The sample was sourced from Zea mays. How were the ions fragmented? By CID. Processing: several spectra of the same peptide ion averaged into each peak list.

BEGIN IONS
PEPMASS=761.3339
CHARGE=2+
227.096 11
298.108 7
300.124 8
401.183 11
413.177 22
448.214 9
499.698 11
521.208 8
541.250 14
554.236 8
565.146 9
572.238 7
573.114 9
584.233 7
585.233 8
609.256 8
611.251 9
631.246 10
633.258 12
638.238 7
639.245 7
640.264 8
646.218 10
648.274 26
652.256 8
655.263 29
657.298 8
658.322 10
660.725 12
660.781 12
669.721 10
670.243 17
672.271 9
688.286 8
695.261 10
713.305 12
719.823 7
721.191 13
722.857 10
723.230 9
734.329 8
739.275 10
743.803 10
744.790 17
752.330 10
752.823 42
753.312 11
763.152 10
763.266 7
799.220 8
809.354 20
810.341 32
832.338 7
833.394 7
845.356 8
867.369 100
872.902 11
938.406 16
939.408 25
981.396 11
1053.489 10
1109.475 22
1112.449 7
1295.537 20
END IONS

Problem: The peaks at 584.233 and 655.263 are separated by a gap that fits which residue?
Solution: The gap comes to 71.030. The residue that fits is alanine (A), residue mass 71.037.

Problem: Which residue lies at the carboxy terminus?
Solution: Lysine (K).

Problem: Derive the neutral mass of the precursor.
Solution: Multiplying (m/z − 1.00728) by 2 gives a neutral mass of 1520.653 Da.

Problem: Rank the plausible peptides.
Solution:
#1 PEWGNAGPGDSGSYK, probability 99%

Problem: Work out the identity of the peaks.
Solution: y5+ = 541.250, y7+ = 713.305, y8+ = 810.341, y9+ = 867.369, y10+ = 938.406, y12+ = 1109.475, y13+ = 1295.537, y13++ = 648.274, b2+ = 227.096, b3+ = 413.177, b5+ = 584.233, b6+ = 655.263, b8+ = 809.354, b10+ = 981.396, y6-NH3+ = 639.245, b6-NH3+ = 638.238, b7-NH3+ = 695.261, parent-H2O++ = 752.330, parent-NH3++ = 752.823, internal-GNAG = 300.124, parent-NH3++ M+1 = 753.312

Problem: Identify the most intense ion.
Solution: The peak at m/z 867.369 is y9+: the last 9 residues (GPGDSGSYK), charge 1+.

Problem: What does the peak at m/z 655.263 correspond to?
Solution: The signal at m/z 655.263 is annotated b6+: the first 6 residues (PEWGNA), charge 1+.

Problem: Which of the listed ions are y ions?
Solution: y5, y7, y8, y9, y10, y12 and y13.